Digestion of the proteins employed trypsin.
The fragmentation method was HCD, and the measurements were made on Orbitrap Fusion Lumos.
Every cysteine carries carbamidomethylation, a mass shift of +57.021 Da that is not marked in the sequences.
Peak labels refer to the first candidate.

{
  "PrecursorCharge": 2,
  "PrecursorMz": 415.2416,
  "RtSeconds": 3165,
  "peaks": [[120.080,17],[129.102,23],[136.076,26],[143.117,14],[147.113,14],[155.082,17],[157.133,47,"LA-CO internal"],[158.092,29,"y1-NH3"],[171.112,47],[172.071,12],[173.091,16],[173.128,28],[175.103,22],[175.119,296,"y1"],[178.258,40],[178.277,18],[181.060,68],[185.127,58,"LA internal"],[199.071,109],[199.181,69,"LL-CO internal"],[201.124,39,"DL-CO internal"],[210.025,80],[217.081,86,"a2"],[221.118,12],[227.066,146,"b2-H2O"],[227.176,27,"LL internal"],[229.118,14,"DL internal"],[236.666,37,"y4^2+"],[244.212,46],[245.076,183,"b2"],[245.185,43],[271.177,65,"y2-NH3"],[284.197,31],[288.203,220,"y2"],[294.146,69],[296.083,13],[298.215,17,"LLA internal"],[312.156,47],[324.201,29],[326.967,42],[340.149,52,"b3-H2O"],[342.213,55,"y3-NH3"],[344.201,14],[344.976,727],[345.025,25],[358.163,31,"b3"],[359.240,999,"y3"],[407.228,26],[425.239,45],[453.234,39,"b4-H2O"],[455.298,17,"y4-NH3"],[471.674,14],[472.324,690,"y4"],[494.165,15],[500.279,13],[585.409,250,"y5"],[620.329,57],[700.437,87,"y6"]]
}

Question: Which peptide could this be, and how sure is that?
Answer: EDLLALR [99%]